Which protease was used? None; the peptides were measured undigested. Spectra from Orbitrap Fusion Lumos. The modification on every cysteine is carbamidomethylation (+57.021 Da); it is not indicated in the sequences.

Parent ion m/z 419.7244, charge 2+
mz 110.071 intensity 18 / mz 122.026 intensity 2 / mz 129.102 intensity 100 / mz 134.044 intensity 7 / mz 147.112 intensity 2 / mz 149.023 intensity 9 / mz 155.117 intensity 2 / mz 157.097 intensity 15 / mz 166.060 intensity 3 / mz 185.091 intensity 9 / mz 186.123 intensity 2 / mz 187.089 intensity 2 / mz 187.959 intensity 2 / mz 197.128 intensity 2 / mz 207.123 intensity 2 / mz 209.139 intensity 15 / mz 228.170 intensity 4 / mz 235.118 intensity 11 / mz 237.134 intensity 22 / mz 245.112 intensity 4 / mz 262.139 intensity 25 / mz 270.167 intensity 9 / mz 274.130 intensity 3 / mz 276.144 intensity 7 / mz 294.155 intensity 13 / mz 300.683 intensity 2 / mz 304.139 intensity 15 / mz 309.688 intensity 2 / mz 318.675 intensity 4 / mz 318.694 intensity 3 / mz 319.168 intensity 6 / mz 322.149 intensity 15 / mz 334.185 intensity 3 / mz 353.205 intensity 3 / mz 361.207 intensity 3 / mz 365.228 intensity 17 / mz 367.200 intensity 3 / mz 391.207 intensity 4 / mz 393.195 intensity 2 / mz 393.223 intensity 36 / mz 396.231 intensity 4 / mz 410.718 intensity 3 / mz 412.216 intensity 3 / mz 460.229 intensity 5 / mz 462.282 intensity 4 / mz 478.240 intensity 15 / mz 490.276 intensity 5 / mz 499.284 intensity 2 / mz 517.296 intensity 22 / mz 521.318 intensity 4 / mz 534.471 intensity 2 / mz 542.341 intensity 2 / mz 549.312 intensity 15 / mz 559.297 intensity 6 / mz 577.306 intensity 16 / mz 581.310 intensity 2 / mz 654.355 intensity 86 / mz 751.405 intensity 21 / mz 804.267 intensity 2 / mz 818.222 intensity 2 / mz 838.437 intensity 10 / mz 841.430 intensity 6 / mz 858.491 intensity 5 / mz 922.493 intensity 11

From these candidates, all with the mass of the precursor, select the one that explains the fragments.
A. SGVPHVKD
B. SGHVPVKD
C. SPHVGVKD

The peptide is SPHVGVKD (C). The counts of b and y ions that match are 7 for A, 7 for B and 11 for C.

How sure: confident
Peak labels:
654.355  y6
393.223  int. HVGV
262.139  y2
237.134  int. HV
517.296  y5
751.405  y7
110.071  immonium H
577.306  b6
304.139  b3-18
549.312  a6
157.097  a2
322.149  b3
209.139  int. HV-28
478.240  b5
294.155  a3
235.118  int. PH
838.437  p
185.091  b2
134.044  y1
559.297  b6-18
319.168  y6-17^2+
460.229  b5-18
490.276  int. PHVGV
245.112  y2-17
318.675  y6-18^2+
228.170  int. VK
391.207  int. PHVG
361.207  y3
410.718  p-18^2+
353.205  b7^2+
367.200  y7-18^2+
334.185  int. PHV
499.284  y5-18
207.123  int. PH-28